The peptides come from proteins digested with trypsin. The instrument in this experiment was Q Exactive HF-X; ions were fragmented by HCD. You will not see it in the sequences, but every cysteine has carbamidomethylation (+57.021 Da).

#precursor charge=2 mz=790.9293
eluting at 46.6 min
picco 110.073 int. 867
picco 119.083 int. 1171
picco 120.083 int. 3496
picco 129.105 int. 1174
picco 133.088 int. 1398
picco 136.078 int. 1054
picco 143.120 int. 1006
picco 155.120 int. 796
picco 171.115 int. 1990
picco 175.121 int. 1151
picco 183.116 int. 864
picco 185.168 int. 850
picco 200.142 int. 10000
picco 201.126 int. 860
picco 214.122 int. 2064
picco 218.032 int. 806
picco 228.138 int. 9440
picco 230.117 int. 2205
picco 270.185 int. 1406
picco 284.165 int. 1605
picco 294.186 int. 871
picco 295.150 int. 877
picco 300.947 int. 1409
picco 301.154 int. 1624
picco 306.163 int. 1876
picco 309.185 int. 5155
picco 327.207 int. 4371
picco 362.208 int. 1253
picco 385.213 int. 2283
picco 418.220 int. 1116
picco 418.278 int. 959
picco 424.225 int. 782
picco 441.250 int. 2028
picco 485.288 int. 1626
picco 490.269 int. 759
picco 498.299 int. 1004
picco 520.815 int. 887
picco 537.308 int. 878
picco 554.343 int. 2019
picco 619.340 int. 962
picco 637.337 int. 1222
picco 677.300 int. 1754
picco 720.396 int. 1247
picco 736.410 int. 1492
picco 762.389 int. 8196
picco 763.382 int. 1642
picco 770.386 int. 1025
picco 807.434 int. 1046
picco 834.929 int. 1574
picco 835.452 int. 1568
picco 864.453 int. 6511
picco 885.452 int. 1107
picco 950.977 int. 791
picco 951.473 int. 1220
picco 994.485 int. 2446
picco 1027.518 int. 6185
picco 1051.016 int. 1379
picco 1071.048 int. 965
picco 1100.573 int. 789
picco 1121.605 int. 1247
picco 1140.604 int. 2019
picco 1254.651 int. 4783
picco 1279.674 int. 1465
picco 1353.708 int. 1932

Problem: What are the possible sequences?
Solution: NIVNLYGSTSGLNTK
Match probability: 0.99

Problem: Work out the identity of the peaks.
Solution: 129.11 y1-H2O, 136.08 imm(Y), 143.12 int(GL-CO), 171.12 int(GL), 200.14 a2, 214.12 int(VN), 228.14 b2, 327.21 b3, 362.21 y3, 424.23 b4-NH3, 441.25 b4, 490.27 int(VNLY), 537.31 b5-NH3, 554.34 b5, 720.40 y7, 807.43 y8, 864.45 y9, 1027.52 y10, 1140.60 y11, 1254.65 y12, 1353.71 y13

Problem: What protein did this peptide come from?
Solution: LacI family DNA-binding transcriptional regulator (MX635_01390, A0AAW8R840, Carnobacterium divergens), residues 175 to 189 (other genes whose proteins hold it: 1).

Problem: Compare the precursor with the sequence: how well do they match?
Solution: The theoretical value, m/z 790.9176, yields a relative error of +14.8 ppm.